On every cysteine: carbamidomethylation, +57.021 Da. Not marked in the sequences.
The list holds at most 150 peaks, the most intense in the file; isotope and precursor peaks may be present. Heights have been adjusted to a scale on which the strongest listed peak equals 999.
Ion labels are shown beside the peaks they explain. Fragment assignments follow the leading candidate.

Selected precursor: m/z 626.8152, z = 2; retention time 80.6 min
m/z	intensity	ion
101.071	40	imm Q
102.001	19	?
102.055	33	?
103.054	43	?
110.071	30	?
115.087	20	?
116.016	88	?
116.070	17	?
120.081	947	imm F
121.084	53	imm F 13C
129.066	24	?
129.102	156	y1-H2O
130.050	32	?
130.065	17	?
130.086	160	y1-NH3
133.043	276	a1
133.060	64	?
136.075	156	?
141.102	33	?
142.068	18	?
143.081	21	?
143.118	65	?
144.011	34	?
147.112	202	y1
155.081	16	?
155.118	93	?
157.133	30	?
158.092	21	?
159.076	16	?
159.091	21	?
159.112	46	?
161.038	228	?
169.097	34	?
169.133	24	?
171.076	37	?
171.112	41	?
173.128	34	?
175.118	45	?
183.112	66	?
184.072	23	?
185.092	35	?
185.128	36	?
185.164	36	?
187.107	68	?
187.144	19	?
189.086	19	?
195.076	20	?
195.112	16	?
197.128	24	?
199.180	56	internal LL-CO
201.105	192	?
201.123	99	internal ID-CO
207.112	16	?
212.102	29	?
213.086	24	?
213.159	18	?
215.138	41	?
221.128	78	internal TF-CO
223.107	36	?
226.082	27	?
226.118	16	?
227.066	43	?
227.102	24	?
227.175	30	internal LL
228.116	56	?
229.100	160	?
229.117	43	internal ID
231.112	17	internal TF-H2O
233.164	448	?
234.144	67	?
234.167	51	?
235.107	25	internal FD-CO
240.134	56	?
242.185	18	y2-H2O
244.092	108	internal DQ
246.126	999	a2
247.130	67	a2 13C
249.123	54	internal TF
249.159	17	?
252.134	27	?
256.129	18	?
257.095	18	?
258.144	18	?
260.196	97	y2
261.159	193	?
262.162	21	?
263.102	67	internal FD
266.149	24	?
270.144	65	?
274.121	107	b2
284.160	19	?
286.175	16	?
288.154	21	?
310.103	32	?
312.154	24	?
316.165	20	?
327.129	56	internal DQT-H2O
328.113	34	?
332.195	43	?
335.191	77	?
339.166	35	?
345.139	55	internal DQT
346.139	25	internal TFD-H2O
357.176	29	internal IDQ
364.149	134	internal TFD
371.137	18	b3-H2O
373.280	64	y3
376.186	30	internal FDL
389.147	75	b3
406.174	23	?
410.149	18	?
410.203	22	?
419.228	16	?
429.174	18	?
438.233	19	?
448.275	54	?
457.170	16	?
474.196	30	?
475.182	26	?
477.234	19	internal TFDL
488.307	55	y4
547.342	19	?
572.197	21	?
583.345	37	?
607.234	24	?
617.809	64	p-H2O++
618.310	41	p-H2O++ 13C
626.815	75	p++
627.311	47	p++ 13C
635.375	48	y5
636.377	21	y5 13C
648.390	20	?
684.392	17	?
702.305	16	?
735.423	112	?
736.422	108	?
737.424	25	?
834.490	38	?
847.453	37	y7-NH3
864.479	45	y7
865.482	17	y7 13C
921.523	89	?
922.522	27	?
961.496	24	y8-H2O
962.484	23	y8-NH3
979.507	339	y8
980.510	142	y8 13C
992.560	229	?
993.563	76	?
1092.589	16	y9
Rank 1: CIDQTFDLLK - almost certain
PTMs: only the fixed ones; Chemical formula: C55H89N13O18S; Monoisotopic mass: 1251.6169 Da; Precursor mass error: -0.9 ppm; Intensity explained: 52%; Bond coverage: 8 of 9; Protein: Tensin, putative (Bma-tns-1, A0A4E9FJH6); Residues: 1329-1338; Organism: Brugia malayi; Order not shown by the fragments: Q4-T5
Further peaks fit a co-eluting peptide: FLASVSTVLTSK/2 at m/z 626.86, with y2 = 234.144, b2 = 261.159, b3 = 332.195, y3 = 335.191, b4 = 419.228, y4 = 448.275, y5 = 547.342, y6 = 648.390, y7 = 735.423, y8 = 834.490, y9 = 921.523, y10 = 992.560

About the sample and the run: The sample under study is from Brugia malayi. Experimental condition: material: microfilariae; time: microfilariae; treatment: PNGase F deglycosylation in 18O water; extract: total tryptic peptides (no enrichment). Proteins were digested with trypsin. The instrument was Q Exactive, and the fragmentation method was HCD.